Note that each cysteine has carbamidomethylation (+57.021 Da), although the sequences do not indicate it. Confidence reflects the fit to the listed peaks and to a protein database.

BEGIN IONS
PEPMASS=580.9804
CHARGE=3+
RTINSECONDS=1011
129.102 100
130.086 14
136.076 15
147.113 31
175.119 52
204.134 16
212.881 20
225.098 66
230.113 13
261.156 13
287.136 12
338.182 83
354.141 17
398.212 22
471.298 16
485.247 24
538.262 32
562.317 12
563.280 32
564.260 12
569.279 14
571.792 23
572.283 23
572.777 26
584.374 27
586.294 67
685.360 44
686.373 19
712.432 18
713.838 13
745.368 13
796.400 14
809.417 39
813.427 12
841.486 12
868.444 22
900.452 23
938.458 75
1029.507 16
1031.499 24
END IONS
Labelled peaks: 147.113 [y(1) +K] | 261.156 [y(2) +N] | 398.212 [y(3) +H] | 485.247 [y(4) +S] | 586.294 [y(5) +T] | 685.360 [y(6) +V] | 813.427 [y(7) +Q] | 900.452 [y(8) +S] | 1029.507 [y(9) +E] | 471.298 [b(4)] | 584.374 [b(5) +I] | 712.432 [b(6) +Q] | 841.486 [b(7) +E] | 129.102 [y(1)-H2O] | 130.086 [y(1)-NH3] | 796.400 [y(7)-NH3]
Top candidate: KLTQIQESQVTSHNK, probability 99%
Mods: none
Calculated monoisotopic mass: 1739.9166 Da
Intensity explained: 40%
From protein: RNA polymerase-associated protein RTF1 homolog (RTF1, Q92541)
Position in protein: 251-265
Species: Homo sapiens
Stretches of unproven order: K1-Q4

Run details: Organism(s): Homo sapiens. Experimental condition: run type: blank. The proteins underwent trypsin digestion. Fragment spectra were generated by HCD and measured on Q Exactive HF.